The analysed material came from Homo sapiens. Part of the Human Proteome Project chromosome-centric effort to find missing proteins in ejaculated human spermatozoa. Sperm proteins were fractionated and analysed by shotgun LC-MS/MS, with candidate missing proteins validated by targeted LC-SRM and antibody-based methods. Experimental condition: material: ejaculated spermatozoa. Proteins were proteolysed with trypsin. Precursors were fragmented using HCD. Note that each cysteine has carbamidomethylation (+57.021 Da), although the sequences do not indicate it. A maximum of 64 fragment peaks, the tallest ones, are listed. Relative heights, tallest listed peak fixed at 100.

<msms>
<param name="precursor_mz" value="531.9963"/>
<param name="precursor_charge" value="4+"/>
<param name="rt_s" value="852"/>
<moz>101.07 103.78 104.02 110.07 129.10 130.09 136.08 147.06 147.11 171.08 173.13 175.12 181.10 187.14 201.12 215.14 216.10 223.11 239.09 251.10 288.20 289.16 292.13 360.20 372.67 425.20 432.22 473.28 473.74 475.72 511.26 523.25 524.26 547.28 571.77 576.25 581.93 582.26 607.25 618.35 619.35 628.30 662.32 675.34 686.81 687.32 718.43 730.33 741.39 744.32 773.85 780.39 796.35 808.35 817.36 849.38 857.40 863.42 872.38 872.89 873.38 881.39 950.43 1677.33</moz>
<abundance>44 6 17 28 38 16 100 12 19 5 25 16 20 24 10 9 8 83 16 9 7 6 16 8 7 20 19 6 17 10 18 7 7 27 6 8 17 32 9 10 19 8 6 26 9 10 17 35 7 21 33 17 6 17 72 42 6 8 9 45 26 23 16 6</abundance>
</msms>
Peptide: ISYQSSSTEERHLNCGEK
Match confidence: 99%
Modifications: only the fixed ones | Chemical formula: C86H137N27O34S | Monoisotopic mass: 2123.9542 Da | Precursor error: +0.9 ppm | Bonds covered: 10 of 17 | Protein's organism: Homo sapiens | Precursor neutral mass: 2123.956 Da | Order taken from the database: I1-S2, T8-E9, E10-R11, H12-L13, N14-E17
Peak assignments:
101.07: immonium Q
110.07: immonium H
129.10: y1-H2O
130.09: y1-NH3
136.08: immonium Y
147.11: y1
173.13: a2
201.12: b2
571.77: y9++
607.25: y5
686.81: y11++
687.32: y11++ 13C
730.33: y12++
773.85: y13++
808.35: y14-H2O++
817.36: y14++
857.40: y7
872.38: y15-H2O++
872.89: y15-NH3++
881.39: y15++